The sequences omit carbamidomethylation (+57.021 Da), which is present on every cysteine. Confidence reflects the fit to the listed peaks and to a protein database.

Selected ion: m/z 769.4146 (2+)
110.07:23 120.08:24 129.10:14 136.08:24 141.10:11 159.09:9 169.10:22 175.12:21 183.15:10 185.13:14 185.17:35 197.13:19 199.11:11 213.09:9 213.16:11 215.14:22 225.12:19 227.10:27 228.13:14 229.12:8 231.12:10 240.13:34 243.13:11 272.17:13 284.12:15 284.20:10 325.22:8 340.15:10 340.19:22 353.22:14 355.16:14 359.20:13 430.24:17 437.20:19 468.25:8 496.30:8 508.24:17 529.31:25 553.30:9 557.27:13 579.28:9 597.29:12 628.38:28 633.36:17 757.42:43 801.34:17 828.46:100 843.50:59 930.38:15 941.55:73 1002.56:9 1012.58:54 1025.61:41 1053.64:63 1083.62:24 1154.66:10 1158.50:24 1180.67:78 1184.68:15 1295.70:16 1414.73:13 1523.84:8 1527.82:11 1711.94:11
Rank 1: ELDPAALAEVVASPR
Reliability: confident, 99%
PTMs: none
Chemical formula: C67H112N18O23
Theoretical neutral mass: 1536.8148 Da
Precursor mass error: -0.1 ppm
Bonds covered: 13 of 14
Taxon: Streptomyces rimosus
Observed mass: 1536.815 Da
Fragment matches:
110.07 23 unknown
120.08 24 unknown
129.10 14 unknown
136.08 24 unknown
141.10 11 int(PA-CO)
159.09 9 unknown
169.10 22 int(PA)
175.12 21 y1
183.15 10 unknown
185.13 14 int(AL)
185.17 35 unknown
197.13 19 unknown
199.11 11 unknown
213.09 9 int(DP)
213.16 11 unknown
215.14 22 a2
225.12 19 b2-H2O
227.10 27 unknown
228.13 14 unknown
229.12 8 int(LD)
231.12 10 unknown
240.13 34 int(PAA)
243.13 11 b2
272.17 13 y2
284.12 15 int(DPA)
284.20 10 unknown
325.22 8 unknown
340.15 10 b3-H2O
340.19 22 unknown
353.22 14 int(PAAL)
355.16 14 int(DPAA)
359.20 13 y3
430.24 17 y4
437.20 19 b4-H2O
468.25 8 unknown
496.30 8 unknown
508.24 17 b5-H2O
529.31 25 y5
553.30 9 int(PAALAE)
557.27 13 unknown
579.28 9 b6-H2O
597.29 12 b6
628.38 28 y6
633.36 17 unknown
757.42 43 y7
801.34 17 unknown
828.46 100 y8
843.50 59 unknown
930.38 15 unknown
941.55 73 y9
1002.56 9 unknown
1012.58 54 y10
1025.61 41 unknown
1053.64 63 unknown
1083.62 24 y11
1154.66 10 unknown
1158.50 24 unknown
1180.67 78 y12
1184.68 15 unknown
1295.70 16 y13
1414.73 13 unknown
1523.84 8 unknown
1527.82 11 unknown
1711.94 11 unknown

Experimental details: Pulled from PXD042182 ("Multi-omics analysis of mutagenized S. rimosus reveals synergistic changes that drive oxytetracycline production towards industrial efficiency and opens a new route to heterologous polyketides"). The origin of the sample is Streptomyces rimosus subsp. rimosus. Cleaved with trypsin. Mass spectrometer used: Q Exactive HF. The software merged each recognised isotope cluster into one peak at charge 1.